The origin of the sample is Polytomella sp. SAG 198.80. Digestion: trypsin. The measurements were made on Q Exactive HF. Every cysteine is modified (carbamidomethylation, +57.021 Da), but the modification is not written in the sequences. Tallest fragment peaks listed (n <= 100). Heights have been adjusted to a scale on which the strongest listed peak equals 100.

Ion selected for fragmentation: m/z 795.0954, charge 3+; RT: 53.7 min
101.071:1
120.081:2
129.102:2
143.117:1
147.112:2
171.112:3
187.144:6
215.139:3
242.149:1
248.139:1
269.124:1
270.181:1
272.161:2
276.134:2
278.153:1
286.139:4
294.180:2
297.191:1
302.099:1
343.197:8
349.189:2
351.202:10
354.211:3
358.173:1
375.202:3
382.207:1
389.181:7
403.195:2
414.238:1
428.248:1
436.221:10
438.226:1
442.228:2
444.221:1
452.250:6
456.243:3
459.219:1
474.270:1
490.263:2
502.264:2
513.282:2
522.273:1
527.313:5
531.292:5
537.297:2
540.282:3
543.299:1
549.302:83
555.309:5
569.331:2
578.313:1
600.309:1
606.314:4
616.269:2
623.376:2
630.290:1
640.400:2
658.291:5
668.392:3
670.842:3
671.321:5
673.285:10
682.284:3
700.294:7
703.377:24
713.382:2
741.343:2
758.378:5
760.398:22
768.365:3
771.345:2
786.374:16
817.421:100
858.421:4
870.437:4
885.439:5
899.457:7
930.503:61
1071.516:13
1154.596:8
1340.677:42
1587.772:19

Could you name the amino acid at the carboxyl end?
Lysine, K.

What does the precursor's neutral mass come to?
2382.264 Da, the result of (m/z minus 1.00728) times 3.

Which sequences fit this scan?
IGVGEVIKGWDEGILGGPGISAMK (confidence 0.99)

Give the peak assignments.
147.112 is y1, 278.153 is y2, 349.189 is y3, 436.221 is y4, 549.302 is y5, 703.377 is y7, 760.398 is y8, 817.421 is y9, 930.503 is y10, 1587.772 is y16, 171.112 is b2, 270.181 is b3, 456.243 is b5, 555.309 is b6, 668.392 is b7, 1340.677 is b13, 670.842 is b13++, 129.102 is y1-H2O, 531.292 is y5-H2O, 537.297 is b6-H2O, 143.117 is a2, 428.248 is a5, 527.313 is a6, 640.400 is a7, 269.124 is int(GGPG), 272.161 is int(ISA), 286.139 is int(VGE), 302.099 is int(DEG)

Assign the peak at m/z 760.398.
You are looking at y8 at m/z 760.398, which corresponds to the last 8 residues (GPGISAMK), charge 1+.

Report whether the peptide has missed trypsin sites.
1 missed, following K8.

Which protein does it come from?
peptidylprolyl isomerase (PPAR00522_LOCUS13563, A0A7S0YIP7, Polytomella parva), residues 100 to 123.

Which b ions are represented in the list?
b2, b3, b5, b6, b7 and b13.